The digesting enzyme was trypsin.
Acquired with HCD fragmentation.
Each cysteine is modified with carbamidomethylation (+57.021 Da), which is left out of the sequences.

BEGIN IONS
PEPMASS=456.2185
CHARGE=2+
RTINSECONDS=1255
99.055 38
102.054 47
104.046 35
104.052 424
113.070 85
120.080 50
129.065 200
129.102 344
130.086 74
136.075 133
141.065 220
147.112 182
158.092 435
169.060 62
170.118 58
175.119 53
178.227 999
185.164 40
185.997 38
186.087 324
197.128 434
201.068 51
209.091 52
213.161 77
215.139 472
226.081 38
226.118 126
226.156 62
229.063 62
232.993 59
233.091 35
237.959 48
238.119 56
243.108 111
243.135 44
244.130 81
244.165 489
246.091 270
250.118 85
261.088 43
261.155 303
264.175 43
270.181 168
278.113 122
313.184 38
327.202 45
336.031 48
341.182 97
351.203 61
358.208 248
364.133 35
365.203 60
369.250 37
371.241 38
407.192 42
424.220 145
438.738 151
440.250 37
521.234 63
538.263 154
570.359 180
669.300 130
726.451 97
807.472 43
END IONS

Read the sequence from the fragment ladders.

A neutral mass of 910.422 Da follows from the precursor at m/z 456.2185 with charge 2+.

y series read C-terminus first; origin at water plus a proton (19.018):
y1 147.112: +128.094 = K
y2 261.155: +114.043 = N
y3 424.220: +163.065 = Y
y4 538.263: +114.043 = N
y5 669.300: +131.037 = M
From the last y ion to the intact peptide (MH+): 242.13 = a gap that fits E + L/I, or K + N (order open)

Sequence with mass gaps: (242.13 Da)MNYNK.

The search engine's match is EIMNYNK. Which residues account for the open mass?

The gap of 242.13 is EI, calculated 242.127.
Whole peptide: calculated 910.422 Da, measured 910.422.

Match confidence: very high
Labelled peaks: 147.112 y1 | 261.155 y2 | 424.220 y3 | 538.263 y4 | 669.300 y5 | 243.135 b2 | 129.102 y1-H2O | 130.086 y1-NH3 | 244.130 y2-NH3 | 407.192 y3-NH3 | 521.234 y4-NH3 | 102.054 a1 | 215.139 a2 | 104.052 immonium M | 136.075 immonium Y